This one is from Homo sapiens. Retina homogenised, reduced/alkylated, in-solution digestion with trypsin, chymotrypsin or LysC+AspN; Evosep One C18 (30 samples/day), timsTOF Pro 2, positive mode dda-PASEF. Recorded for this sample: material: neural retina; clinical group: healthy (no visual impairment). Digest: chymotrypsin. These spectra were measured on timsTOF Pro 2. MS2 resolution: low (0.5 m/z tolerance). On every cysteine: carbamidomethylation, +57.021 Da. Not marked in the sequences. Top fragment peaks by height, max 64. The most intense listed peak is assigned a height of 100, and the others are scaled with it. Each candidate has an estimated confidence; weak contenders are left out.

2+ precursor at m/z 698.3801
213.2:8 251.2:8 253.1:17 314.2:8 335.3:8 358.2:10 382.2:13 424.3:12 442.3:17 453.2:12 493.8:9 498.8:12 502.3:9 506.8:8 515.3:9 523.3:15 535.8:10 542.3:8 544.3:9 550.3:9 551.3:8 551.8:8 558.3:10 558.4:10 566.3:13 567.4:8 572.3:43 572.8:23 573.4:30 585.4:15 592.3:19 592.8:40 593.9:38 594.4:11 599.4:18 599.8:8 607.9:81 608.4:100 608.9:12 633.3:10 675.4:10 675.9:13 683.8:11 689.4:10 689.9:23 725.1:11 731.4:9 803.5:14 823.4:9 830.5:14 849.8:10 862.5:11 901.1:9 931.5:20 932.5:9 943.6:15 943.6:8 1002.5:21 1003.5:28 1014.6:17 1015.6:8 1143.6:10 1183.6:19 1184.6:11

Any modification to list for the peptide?
The answer is no.

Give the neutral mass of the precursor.
In daltons, 1394.746, from (m/z − 1.00728) × 2.

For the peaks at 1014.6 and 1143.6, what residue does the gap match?
With a residue mass of 129.0, glutamate (E) matches the gap of 129.0.

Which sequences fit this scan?
VLTKMKEIAEAY
Match confidence: 99%

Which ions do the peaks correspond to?
213.2: b2, 253.1: y2, 314.2: b3, 382.2: y3, 424.3: b4-H2O, 442.3: b4, 453.2: y4, 566.3: y5, 572.3: b10(2+), 573.4: b5, 592.3: y10(2+), 607.9: b11(2+), 689.4: precursor-H2O(2+), 823.4: y7, 830.5: b7, 943.6: b8, 1014.6: b9, 1015.6: b9 isotope, 1143.6: b10, 1183.6: y10, 1184.6: y10 isotope

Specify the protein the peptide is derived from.
Heat shock-related 70 kDa protein 2 (HSPA2, P54652), residues 124 to 135 (other genes whose proteins hold it: 2).

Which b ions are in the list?
b2, b3, b4, b5, b7, b8, b9, b10 and b11.

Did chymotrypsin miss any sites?
The count is 1, after L2.

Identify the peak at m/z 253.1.
m/z 253.1 is due to y2, that is, the last 2 residues (AY), charge 1+.